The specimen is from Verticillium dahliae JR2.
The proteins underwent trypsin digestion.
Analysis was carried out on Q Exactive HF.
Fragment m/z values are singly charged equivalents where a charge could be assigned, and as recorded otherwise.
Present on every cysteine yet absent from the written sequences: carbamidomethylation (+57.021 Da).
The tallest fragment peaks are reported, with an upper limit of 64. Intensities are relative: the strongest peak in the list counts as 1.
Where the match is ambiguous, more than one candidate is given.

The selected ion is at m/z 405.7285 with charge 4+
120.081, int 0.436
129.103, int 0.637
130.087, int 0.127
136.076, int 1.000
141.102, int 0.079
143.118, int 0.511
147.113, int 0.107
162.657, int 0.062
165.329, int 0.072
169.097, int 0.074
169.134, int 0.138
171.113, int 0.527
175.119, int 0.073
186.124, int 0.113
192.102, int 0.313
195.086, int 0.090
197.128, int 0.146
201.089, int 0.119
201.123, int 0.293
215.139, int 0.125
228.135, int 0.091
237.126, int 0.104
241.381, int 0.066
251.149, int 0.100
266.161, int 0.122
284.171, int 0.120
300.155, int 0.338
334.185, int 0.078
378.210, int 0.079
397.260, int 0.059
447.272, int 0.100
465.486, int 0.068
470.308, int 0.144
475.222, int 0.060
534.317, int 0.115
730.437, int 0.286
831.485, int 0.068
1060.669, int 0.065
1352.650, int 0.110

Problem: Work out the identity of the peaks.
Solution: 147.113 -> y1, 284.171 -> y2, 397.260 -> y3, 534.317 -> y4, 730.437 -> y6, 831.485 -> y7, 171.113 -> b2, 300.155 -> b3, 129.103 -> y1-H2O, 130.087 -> y1-NH3, 266.161 -> y2-H2O, 143.118 -> a2, 169.134 -> internal PV-CO, 197.128 -> internal PV, 201.089 -> internal AE, 228.135 -> internal LN, 251.149 -> internal HI, 334.185 -> internal PVH, 447.272 -> internal PVHI, 136.076 -> imm. Y

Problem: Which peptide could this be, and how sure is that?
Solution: VAELNVYTPVHIHK [99%]

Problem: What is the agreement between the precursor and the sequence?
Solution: The m/z calculates to 405.7281, so the error is +1.1 ppm.